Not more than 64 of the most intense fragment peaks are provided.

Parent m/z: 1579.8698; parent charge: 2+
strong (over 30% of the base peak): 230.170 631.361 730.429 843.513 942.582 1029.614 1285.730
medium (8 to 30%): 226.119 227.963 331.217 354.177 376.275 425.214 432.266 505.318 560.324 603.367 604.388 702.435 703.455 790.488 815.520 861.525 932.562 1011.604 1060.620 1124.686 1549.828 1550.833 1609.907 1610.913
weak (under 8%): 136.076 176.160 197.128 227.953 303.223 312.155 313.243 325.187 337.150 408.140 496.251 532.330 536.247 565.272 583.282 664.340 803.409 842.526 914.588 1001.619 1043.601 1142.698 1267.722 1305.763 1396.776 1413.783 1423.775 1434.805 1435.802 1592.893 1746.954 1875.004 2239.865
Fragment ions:
  730.43 b5
  843.51 b6
  631.36 b4
  942.58 b7
  1285.73 y10
  230.17 tag ion
  1029.61 b8
  376.28 y1
  560.32 b3
  604.39 y3
  790.49 y5
  505.32 y2
  1124.69 b9-H2O
  861.53 y6
  1550.83 b12 isotope
  932.56 y7
  1610.91 y13 isotope
  1011.60 b8-H2O
  1549.83 b12
  1609.91 y13
  354.18 int QPQ
  702.44 a5
  603.37 a4
  1060.62 y8
  703.46 y4
  331.22 b1
  432.27 b2
  815.52 a6
  226.12 int QP
  425.21 int PQQA
  325.19 int PVQ
  1413.78 y11
  1305.76 b10
  496.25 int PQQAA
  532.33 a3
  1435.80 b11 isotope
  1043.60 y8-NH3
  1142.70 b9
  303.22 a1
  1434.81 b11
  914.59 a7
  1267.72 y10-H2O
  1592.89 y13-NH3
  408.14 int YED
  1001.62 a8
  197.13 int PV
  583.28 int PQQAAS
  136.08 Y immonium
  312.16 int DPV
Call: [TMT6plex]-TTQAVIVSIYEDPVQPQQAASVVEK[TMT6plex]
Probability: 99%
Competing matches: n/a
Modifications: a TMT 6/10/11-plex tag on the N-terminus and a TMT 6/10/11-plex tag on K25
Elemental formula: C135[13C]8H234N32[15N]2O45
Intensity explained: 93%
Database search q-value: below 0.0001
From protein: Profilin (chic, P25843)
Taxon: Drosophila melanogaster

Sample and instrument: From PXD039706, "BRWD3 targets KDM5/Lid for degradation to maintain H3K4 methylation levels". Species sampled: Drosophila melanogaster. The study asks how the Cul4-DDB1 substrate receptor BRWD3 controls H3K4 methylation in Drosophila. Anti-HA immunoprecipitates from embryos expressing BRWD3-HA and from Oregon-R control embryos (three biological replicates each) were TMT-labelled, pooled and analysed together to find BRWD3 interactors. Recorded for this sample: material: embryos; time: 18-24 h after egg laying; extract: anti-HA immunoprecipitation; mixed conditions: BRWD3-HA IP and Oregon-R control IP, 3 replicates each. Proteins were proteolysed with trypsin. MS instrument: Orbitrap Fusion | fragmentation: HCD.